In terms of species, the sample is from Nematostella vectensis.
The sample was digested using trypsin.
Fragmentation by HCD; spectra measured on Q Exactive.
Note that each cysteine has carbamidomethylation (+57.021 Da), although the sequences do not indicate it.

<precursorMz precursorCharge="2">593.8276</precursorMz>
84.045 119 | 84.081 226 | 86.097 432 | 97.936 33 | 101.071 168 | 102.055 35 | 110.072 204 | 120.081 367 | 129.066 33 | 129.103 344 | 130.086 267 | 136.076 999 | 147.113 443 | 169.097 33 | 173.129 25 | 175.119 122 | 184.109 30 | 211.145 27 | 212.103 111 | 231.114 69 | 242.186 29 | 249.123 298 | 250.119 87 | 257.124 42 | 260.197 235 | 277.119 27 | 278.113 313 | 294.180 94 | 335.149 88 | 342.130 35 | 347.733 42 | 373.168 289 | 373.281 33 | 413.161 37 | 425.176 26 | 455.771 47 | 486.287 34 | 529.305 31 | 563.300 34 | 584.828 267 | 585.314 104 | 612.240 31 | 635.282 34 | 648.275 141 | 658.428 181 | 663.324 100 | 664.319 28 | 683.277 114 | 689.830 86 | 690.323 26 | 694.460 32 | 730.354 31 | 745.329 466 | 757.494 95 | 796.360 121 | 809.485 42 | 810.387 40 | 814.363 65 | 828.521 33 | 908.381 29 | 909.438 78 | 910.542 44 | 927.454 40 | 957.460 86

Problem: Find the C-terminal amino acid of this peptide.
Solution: K (lysine).

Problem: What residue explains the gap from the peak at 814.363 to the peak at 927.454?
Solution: Delta = 113.091; match: leucine or isoleucine (L/I) (residue mass 113.084).

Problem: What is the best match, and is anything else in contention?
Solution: {"EFTDHALILK": 0.99}

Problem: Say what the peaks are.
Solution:
147.113 → y1
260.197 → y2
373.281 → y3
694.460 → y6
347.733 → y6^2
809.485 → y7
910.542 → y8
455.771 → y8^2
529.305 → y9^2
277.119 → b2
814.363 → b7
927.454 → b8
129.103 → y1-H2O
130.086 → y1-NH3
242.186 → y2-H2O
612.240 → b5-H2O
683.277 → b6-H2O
796.360 → b7-H2O
909.438 → b8-H2O
102.055 → a1
249.123 → a2
584.828 → p-H2O^2
585.314 → p-NH3^2
425.176 → internal TDHA
84.045 → imm. E-H2O
84.081 → imm. K-NH3
86.097 → imm. L/I
110.072 → imm. H
120.081 → imm. F